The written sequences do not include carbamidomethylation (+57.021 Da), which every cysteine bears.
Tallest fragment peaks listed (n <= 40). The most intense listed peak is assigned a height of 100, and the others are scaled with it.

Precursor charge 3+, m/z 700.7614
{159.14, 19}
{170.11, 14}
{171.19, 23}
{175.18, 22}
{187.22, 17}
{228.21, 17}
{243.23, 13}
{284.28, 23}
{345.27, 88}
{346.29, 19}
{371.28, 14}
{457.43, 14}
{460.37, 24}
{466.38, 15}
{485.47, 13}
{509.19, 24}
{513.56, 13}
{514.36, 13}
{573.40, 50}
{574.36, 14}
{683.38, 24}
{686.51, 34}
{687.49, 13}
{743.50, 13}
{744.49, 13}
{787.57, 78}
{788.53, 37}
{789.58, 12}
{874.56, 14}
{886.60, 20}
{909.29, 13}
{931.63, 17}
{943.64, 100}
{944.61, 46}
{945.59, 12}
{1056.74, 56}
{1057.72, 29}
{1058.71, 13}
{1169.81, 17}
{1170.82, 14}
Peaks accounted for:
ion	m/z
y1 +R	175.18
y3 +GL	345.27
y4 +D	460.37
y5 +L	573.40
y6 +L	686.51
y7 +T	787.57
y8 +V	886.60
y9 +G	943.64
y10 +L	1056.74
y11 +L	1169.81
y16²⁺	909.29
b2 +LG	171.19
b3 +I	284.28
b8	931.63
b8²⁺	466.38
y5 M+1	574.36
y6 M+1	687.49
y7 M+1	788.53
y9 M+1	944.61
y10 M+1	1057.72
y11 M+1	1170.82
Possible peptides:
1. LGIYNKNKLLGVTLLDGLR | 99%
Mods: none; Calculated monoisotopic mass: 2099.2467 Da; Backbone bonds with an ion: 12 of 18; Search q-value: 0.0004; Species: Trypanosoma brucei; Observed mass: 2099.262 Da

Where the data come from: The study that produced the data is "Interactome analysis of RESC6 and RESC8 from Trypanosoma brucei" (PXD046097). The sample was taken from Trypanosoma brucei. The sample: strain: procyclic form 29-13; material: mitochondrial extract; extract: streptavidin pulldown of biotinylated proteins; genotype: parental (no TurboID). Protein digestion was performed with trypsin. The measurements used Orbitrap Fusion Lumos as the mass spectrometer and HCD for fragmentation. Expect fragment mass errors of up to 0.5 m/z.